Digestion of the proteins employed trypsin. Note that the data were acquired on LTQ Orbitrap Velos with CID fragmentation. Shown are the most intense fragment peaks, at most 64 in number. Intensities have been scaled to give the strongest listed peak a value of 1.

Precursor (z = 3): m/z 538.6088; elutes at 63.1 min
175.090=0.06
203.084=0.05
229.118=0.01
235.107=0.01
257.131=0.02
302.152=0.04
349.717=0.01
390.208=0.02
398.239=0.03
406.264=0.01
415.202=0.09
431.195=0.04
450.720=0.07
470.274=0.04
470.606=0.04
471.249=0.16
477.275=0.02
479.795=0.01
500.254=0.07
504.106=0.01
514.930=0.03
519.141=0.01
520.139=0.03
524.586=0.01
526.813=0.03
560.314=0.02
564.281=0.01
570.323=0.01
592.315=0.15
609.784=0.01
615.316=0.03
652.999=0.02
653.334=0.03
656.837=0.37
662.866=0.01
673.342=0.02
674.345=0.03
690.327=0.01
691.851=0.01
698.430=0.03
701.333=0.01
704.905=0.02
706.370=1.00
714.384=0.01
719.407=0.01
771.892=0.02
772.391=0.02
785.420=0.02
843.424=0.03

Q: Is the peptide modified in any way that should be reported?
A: The answer is no.

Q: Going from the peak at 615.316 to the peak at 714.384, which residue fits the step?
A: Subtraction gives 99.068, which matches the residue mass of valine (V) (99.068).

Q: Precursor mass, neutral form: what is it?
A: 1612.805 Da, found by subtracting 1.00728 from the m/z and multiplying the difference by 3.

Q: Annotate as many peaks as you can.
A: 564.28: y6+, 701.33: y7+, 415.20: y9++, 450.72: y10++, 500.25: y11++, 592.32: y13++, 656.84: y14++, 706.37: y15++, 471.25: y15+++, 771.89: y16++, 514.93: y16+++, 203.08: b2+, 302.15: b3+, 431.20: b4+, 615.32: b6+, 714.38: b7+, 785.42: b8+, 175.09: a2+, 229.12: internal-VE, 772.39: y16++ M+1

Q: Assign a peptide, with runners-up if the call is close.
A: AMVEIAVAGAHGMTGAK - 99%